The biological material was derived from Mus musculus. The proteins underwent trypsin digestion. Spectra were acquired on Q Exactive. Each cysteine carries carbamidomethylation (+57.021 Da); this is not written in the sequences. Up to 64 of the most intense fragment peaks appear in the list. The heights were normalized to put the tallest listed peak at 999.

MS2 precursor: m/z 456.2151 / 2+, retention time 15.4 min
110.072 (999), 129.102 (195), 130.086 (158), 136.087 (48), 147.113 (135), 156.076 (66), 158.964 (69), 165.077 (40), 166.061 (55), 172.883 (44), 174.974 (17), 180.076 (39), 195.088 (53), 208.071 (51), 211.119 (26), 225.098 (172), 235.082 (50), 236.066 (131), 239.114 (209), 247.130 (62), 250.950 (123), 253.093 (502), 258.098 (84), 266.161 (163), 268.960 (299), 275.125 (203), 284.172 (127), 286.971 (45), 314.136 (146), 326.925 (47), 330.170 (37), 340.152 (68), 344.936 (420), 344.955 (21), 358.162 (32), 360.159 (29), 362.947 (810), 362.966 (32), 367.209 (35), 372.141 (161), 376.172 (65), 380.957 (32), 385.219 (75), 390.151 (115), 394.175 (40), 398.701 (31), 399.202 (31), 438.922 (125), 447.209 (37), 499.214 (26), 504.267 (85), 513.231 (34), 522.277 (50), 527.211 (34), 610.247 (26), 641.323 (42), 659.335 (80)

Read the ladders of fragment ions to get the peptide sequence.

Precursor record: m/z 456.2151 | charge 2+ | neutral mass 910.416 Da.

y series from the C-terminal end, starting value H2O + H+ (19.018):
y1 147.113: +128.095 = K
y2 284.172: +137.059 = H
y3 385.219: +101.047 = T
y4 522.277: +137.058 = H
y5 659.335: +137.058 = H
How far from the last y ion to MH+? 252.09 = maybe D + H; order not shown

The b series is read from the N-terminus and starts from a proton (1.007):
b2 253.093: +252.086 = maybe D + H; order not shown
b3 390.151: +137.058 = H
b4 527.211: +137.060 = H
Interval from the last b ion to the full peptide (MH+ less H2O): 366.20 = an unassigned stretch

That gives [gap 252.086]HHTHK; these steps do not settle the rest.

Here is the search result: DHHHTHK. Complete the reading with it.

The gap of 252.086 is DH, calculated 252.086.
Peptide mass: 910.416 Da (calculated).

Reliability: high, 99%
Peak identities:
110.07 → imm(H)
129.10 → y1-H2O
130.09 → y1-NH3
147.11 → y1
211.12 → int HT-CO
225.10 → a2
235.08 → b2-H2O
239.11 → int HT
247.13 → int HH-CO
253.09 → b2
266.16 → y2-H2O
275.13 → int HH
284.17 → y2
330.17 → y5 2+
358.16 → int HHT-H2O
367.21 → y3-H2O
372.14 → b3-H2O
376.17 → int HHT
385.22 → y3
390.15 → b3
398.70 → y6 2+
399.20 → y6 2+ isotope
447.21 → precursor-H2O 2+
499.21 → a4
504.27 → y4-H2O
513.23 → int HHHT
522.28 → y4
527.21 → b4
610.25 → b5-H2O
641.32 → y5-H2O
659.34 → y5